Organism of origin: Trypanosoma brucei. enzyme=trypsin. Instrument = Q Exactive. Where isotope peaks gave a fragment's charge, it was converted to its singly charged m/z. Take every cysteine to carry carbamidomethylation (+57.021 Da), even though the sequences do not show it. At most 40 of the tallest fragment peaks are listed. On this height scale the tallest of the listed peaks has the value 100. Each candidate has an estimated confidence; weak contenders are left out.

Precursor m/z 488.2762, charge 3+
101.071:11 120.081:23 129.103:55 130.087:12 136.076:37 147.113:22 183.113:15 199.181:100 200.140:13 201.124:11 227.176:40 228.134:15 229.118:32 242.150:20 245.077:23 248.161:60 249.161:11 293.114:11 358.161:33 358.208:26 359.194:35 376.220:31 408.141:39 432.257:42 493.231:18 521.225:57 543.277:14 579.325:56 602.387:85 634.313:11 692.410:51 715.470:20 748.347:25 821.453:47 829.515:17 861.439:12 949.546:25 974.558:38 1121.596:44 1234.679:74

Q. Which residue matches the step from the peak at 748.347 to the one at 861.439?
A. The peaks are 113.092 apart, matching leucine or isoleucine (L/I) with residue mass 113.084.

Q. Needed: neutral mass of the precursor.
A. With 1.00728 as the proton mass, (m/z − 1.00728) × 3 = 1461.807 Da.

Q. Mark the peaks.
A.
101.071: Imm-Q
129.103: y(1)-18
130.087: y(1)-17
136.076: Imm-Y
147.113: y(1)
199.181: LL-28 internal
200.140: LN-28 internal
201.124: a(2)
227.176: LL internal
228.134: LN internal
229.118: b(2)
242.150: LQ internal
245.077: DE internal
248.161: y(2)
293.114: EY internal
358.161: b(3)
358.208: y(3)-18
359.194: y(3)-17
376.220: y(3)
408.141: DEY internal
493.231: a(4)
521.225: b(4)
602.387: y(5)
634.313: b(5)
715.470: y(6)
748.347: b(6)
829.515: y(7)
861.439: b(7)

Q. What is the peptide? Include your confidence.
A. IDEYLNLLLQTK
ID confidence: 0.99

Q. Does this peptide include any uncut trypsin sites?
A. Zero.

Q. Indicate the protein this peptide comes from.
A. Variant surface glycoprotein MITAT 1.2 (P26332), residues 131 to 142.

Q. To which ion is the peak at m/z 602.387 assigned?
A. Identity of m/z 602.387: y(5) - the last 5 residues (LLQTK), charge 1+.

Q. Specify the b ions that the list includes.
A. b2, b3, b4, b5, b6 and b7.